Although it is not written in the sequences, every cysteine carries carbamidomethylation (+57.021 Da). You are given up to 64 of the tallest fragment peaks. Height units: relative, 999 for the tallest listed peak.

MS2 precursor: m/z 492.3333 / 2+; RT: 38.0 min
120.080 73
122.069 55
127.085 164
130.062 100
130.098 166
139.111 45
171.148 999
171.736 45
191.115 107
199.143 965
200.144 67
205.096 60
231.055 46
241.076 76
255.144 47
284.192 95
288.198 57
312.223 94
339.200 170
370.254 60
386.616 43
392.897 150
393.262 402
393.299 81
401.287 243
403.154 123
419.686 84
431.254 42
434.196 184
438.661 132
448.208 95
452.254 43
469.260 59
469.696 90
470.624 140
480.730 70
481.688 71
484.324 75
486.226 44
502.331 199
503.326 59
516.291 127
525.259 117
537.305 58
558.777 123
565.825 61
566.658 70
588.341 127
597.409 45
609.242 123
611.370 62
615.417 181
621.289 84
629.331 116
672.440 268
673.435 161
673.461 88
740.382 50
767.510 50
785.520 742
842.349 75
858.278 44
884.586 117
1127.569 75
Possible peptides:
1) VVLGLTLLR (confidence 99%)
PTMs: none | Monoisotopic mass: 982.6539 Da | Precursor error: -1.9 ppm | Intensity explained: 51% | Species: Homo sapiens | Residues whose order the peaks leave open: L8-R9
Peak annotations: {"a2": 171.148, "b2": 199.143, "b2 iso1": 200.144, "y2": 288.198, "b3": 312.223, "y7(2+)": 393.262, "y3": 401.287, "y4-H2O": 484.324, "y4": 502.331, "y5-H2O": 597.409, "y5": 615.417, "y6": 672.440, "y7-H2O": 767.510, "y7": 785.520, "y8": 884.586}

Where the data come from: Species: Homo sapiens. Recorded for this sample: strain: HepaRG; material: differentiated HepaRG cells; genotype: vector control. For digestion, trypsin was used. MS/MS acquired on 6550 iFunnel Q-TOF LC/MS.